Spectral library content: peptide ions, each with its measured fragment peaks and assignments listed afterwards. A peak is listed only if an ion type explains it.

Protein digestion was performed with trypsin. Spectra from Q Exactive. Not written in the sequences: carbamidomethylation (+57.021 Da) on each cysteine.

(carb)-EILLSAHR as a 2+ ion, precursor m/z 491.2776
102.06|247 E immonium
110.07|108 H immonium
145.06|193 a1
158.09|24 y1-NH3
173.06|999 b1
175.12|270 y1
199.18|135 internal IL-CO
227.18|64 internal IL
258.14|30 a2
286.14|538 b2
292.17|29 y5++
295.15|34 y2-NH3
312.18|39 y2
348.71|29 y6++
383.22|135 y3
399.22|99 b3
453.22|27 y4-NH3
470.25|652 y4
565.32|26 y5-H2O
566.31|33 y5-NH3
583.33|878 y5
696.41|698 y6
809.50|149 y7
Match probability: 0.90

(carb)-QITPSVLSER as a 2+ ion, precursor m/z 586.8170
101.07|80 Q immonium
144.08|171 a1
158.09|58 y1-NH3
172.07|807 b1
175.12|234 y1
268.13|51 b2-NH3
285.16|225 b2
369.18|68 b3-NH3
386.20|27 b3
391.19|27 y3
394.22|74 y7++
504.28|95 y4
603.34|58 y5
690.38|126 y6
769.42|23 y7-H2O
787.43|999 y7
888.48|281 y8
1001.56|296 y9
Match probability: 0.85

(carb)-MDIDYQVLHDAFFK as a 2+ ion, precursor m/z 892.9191
104.05|237 M immonium
110.07|122 H immonium
120.08|999 F immonium
129.10|223 y1-H2O
136.08|718 Y immonium
147.06|209 a1
147.11|534 y1
175.05|566 b1
290.08|962 b2
294.18|448 y2
344.15|249 internal DID
375.17|181 a3
403.16|210 b3
512.28|142 y4
518.19|651 b4
627.32|482 y5
634.33|153 y10++
764.38|911 y6
877.45|749 y7
976.52|654 y8
1104.59|224 y9
1267.64|177 y10
1382.67|524 y11
Match probability: 0.90